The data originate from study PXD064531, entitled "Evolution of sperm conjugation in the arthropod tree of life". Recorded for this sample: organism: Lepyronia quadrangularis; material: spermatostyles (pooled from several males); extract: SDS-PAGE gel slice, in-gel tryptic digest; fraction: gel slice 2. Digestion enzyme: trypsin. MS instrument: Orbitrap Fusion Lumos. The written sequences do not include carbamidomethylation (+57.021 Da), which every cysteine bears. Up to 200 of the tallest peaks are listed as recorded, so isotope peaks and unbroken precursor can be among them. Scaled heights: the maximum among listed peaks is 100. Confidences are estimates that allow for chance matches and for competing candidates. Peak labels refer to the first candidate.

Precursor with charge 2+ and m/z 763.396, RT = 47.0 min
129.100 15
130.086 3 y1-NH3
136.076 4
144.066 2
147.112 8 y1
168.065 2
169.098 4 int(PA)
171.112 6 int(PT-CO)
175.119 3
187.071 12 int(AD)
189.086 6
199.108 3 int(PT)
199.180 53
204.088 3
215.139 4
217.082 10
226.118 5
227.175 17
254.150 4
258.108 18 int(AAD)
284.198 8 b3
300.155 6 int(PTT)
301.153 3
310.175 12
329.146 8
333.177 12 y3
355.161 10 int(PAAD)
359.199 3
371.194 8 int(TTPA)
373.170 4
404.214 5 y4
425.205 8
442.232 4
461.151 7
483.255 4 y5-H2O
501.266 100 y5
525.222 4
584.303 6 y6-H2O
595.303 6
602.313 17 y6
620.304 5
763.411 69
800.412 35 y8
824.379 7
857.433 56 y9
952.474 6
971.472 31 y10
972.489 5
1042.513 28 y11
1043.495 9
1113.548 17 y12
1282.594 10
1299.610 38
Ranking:
1) VIAEAANGPTTPAADK, probability 0.98
PTMs: none
Molecular formula: C65H108N18O24
Calculated monoisotopic mass: 1524.7784 Da
Share of listed intensity explained: 54%
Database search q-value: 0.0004
Protein: glutamate dehydrogenase [NAD(P)(+)] (g.11017, A0A1B6GDH7)
Order taken from the database: V1-A3, P9-T10, A14-D15